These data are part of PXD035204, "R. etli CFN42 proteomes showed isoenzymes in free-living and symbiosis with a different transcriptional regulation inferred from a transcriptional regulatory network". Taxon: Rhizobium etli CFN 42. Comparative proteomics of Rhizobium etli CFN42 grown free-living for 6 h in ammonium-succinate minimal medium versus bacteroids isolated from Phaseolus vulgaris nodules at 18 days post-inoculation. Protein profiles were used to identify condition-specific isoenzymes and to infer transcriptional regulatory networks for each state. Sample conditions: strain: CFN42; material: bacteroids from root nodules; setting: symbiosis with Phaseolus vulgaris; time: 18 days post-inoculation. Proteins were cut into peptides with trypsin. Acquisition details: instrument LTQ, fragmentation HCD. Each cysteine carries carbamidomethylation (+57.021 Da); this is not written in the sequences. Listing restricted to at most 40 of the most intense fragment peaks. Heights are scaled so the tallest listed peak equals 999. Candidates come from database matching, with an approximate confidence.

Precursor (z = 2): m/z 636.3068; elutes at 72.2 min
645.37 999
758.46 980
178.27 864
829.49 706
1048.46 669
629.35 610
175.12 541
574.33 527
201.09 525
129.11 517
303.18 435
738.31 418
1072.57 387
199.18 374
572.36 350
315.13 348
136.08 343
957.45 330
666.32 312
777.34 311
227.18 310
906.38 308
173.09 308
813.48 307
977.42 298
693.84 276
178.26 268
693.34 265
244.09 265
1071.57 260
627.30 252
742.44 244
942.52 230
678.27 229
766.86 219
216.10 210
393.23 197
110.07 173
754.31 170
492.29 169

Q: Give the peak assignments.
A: 175.12 (y1+) | 303.18 (y2+) | 666.32 (y5+) | 957.45 (y7+) | 216.10 (b2+) | 627.30 (precursor-H2O++) | 136.08 (Y immonium)

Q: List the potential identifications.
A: QSVYQFTDQR
Probability: 0.99
Other candidates: nothing close
Another precursor seems to contribute: AEEEAIHVFAR (2+, m/z 636.32): 201.09 (b2+) | 393.23 (y3+) | 492.29 (y4+) | 629.35 (y5+) | 742.44 (y6+) | 813.48 (y7+) | 942.52 (y8+) | 1071.57 (y9+)